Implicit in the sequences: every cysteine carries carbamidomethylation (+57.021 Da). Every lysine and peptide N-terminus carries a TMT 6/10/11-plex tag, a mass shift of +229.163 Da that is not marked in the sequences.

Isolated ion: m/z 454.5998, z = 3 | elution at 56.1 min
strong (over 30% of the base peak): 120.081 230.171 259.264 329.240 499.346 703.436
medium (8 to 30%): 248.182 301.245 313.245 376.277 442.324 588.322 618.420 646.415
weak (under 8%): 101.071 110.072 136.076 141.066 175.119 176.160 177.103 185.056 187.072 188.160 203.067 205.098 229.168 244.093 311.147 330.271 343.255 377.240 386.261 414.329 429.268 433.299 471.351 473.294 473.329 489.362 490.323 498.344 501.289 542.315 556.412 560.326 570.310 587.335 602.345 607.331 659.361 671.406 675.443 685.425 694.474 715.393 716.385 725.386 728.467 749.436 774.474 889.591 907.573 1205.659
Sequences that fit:
1. VIGFGADN[Ammonia-loss]K (confidence 60%)
Observed mass: 1360.778 Da
Peak identities: 120.081 -> imm. F; 177.103 -> int. GF-CO; 187.072 -> int. AD; 205.098 -> int. GF; 230.171 -> cleaved tag; 244.093 -> int. GAD; 301.245 -> a1; 329.240 -> b1; 376.277 -> y1; 414.329 -> a2; 442.324 -> b2; 471.351 -> a3; 473.294 -> y2; 499.346 -> b3; 570.310 -> y3-H2O; 588.322 -> y3; 618.420 -> a4; 646.415 -> b4; 659.361 -> y4; 675.443 -> a5; 685.425 -> b5-H2O; 703.436 -> b5; 716.385 -> y5; 774.474 -> b6

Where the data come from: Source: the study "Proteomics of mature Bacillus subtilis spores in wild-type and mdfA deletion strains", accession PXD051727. This one is from Bacillus subtilis PY79. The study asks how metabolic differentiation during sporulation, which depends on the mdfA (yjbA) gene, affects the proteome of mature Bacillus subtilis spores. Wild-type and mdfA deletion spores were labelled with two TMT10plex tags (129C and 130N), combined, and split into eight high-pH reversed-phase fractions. Sample details: strain: PY79; material: mature spores; extract: high pH reversed-phase peptide fraction; fraction: 6. Cleaved with trypsin. For these measurements the instrument was Orbitrap Fusion.